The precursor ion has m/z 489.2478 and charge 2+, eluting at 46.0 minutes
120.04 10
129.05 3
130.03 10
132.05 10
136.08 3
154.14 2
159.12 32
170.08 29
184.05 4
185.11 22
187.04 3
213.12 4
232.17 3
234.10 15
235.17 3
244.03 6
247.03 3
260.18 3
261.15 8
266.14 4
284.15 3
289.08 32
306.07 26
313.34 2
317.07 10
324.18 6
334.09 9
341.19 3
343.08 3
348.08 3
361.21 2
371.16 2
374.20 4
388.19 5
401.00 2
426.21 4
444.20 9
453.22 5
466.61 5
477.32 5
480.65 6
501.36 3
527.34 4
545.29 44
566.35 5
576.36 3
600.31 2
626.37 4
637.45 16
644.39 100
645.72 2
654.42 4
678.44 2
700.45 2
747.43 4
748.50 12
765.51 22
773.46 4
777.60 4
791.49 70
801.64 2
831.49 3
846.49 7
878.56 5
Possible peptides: {"WFVTC[Carbamidomethyl]VR[Label:13C(6)15N(4)]": "99%"}
Mods: carbamidomethylation on C5 and a heavy SILAC label on R7
Elemental formula: C39[13C]6H66N8[15N]4O10S
Calculated mass: 976.4828 Da
Explained intensity: 48%
Bonds covered: 6 of 6
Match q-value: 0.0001
Protein: Valine--tRNA ligase (VARS1, P26640)
Taxon: Homo sapiens
Neutral mass: 976.481 Da
Order not fixed by the main ion series: none
Assigned peaks:
y1 +R[Label:13C(6)15N(4)] 185.11
y2 +V 284.15
y3 +C[Carbamidomethyl] 444.20
y4 +T 545.29
y5 +V 644.39
y6 +F 791.49
b2 +WF 334.09
y2-H2O 266.14
y3-H2O 426.21
y4-H2O 527.34
y5-H2O 626.37
y6-H2O 773.46
a2 306.07
imm F 120.04

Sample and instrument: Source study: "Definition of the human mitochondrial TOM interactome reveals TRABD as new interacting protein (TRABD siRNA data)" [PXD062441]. Source organism: Homo sapiens. Recorded for this sample: strain: HEK293 Flp-In T-REx; material: whole cell lysate; medium: SILAC DMEM high glucose with 10% dialyzed FBS; time: 72 h after siRNA transfection; silac mix: TRABD siRNA versus non-targeting siRNA. Proteolysis: trypsin. Instrument: Orbitrap Ascend, HCD. Fragments were measured at unit resolution, so match them within 0.5 m/z.